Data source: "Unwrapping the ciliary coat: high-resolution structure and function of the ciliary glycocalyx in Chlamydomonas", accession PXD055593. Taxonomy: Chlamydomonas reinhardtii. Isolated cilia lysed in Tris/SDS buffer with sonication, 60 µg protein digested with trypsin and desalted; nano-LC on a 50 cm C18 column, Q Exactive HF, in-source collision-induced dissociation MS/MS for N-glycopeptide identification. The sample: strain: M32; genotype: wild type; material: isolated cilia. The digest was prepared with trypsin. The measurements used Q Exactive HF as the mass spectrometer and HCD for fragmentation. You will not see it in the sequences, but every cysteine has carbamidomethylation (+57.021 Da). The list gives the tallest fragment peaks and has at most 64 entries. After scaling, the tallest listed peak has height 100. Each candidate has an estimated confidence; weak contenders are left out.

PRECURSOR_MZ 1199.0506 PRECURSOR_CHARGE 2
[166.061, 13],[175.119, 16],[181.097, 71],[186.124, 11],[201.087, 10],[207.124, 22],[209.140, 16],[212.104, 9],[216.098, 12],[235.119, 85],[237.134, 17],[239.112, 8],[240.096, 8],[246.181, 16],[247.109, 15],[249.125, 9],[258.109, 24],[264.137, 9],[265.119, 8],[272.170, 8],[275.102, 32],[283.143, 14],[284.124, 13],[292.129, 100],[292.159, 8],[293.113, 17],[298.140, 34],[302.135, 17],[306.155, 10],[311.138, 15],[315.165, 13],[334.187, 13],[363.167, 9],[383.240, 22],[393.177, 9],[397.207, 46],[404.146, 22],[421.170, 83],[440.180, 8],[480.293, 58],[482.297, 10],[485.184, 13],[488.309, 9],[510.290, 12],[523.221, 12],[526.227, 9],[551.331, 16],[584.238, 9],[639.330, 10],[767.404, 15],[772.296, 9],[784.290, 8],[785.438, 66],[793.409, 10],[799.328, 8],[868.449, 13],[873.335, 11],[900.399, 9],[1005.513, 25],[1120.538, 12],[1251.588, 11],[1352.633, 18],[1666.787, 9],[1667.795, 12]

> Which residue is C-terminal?
Lysine, symbol K.

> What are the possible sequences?
  YQEYFTNVTMDHTSEAPHVK (prob. 99%)

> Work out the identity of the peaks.
y2+ at 246.181, a2+ at 264.137, b2-NH3+ at 275.102, b2+ at 292.129, internal EAP at 298.140, internal APH at 306.155, internal TNV at 315.165, internal PHV at 334.187, internal FTN at 363.167, y3+ at 383.240, a3+ at 393.177, b3-NH3+ at 404.146, b3+ at 421.170, internal EYF at 440.180, y4+ at 480.293, internal TMDH at 485.184, internal YFTN at 526.227, y5+ at 551.331, b4+ at 584.238, y7+ at 767.404, y8+ at 868.449, y9+ at 1005.513, y10+ at 1120.538, y11+ at 1251.588, y12+ at 1352.633, y15+ at 1666.787, y15+ M+1 at 1667.795

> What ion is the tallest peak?
The ion observed at m/z 292.129 is b2+. It represents the first 2 residues (YQ), charge 1+.

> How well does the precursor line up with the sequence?
Error +5.1 ppm vs. calculated m/z 1199.0444.

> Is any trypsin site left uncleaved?
No.